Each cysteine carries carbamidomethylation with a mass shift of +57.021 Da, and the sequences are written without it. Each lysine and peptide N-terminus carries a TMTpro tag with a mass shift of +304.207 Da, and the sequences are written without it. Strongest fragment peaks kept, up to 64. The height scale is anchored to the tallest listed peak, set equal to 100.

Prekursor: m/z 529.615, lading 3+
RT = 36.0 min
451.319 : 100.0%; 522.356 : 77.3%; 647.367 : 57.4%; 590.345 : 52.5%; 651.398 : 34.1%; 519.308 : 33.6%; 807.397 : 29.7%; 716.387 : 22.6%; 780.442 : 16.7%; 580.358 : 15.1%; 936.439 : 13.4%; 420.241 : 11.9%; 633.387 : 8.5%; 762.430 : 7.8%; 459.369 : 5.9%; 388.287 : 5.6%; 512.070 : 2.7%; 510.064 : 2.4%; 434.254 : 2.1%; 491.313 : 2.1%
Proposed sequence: DVAGCEEAK [almost certain]
Chemical formula: C54[13C]14H113N13[15N]4O23S; Intensity explained: 89%; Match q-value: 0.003; Source protein: Mitochondrial inner membrane m-AAA protease component AFG3L2 (AFG3L2, Q9Y4W6); Neutral mass: 1585.823 Da; Order taken from the database: none
Assigned peaks: 451.319 is y1, 522.356 is y2, 647.367 is b4, 590.345 is b3, 651.398 is y3, 519.308 is b2, 807.397 is b5, 780.442 is y4, 936.439 is b6, 420.241 is b1, 633.387 is y3-H2O, 762.430 is y4-H2O, 491.313 is a2

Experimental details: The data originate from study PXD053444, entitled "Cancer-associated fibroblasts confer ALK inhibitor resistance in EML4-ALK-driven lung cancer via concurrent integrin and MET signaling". The sample material stems from Homo sapiens. Urea lysis, reduction/alkylation, Lys-C digestion, TMTpro 16-plex labelling, pooling, high-pH reversed-phase fractionation into 24 concatenated fractions; nanoLC C18 120-min gradient, Q Exactive HF-X, top-20 DDA. Conditions of this sample: run type: fraction series; extract: whole proteome (no phospho-enrichment); tmt channels: vehicle (DMSO) or ALK inhibitor (AL1), monoculture or coculture with fibroblasts, 4 replicates each; fraction: 06.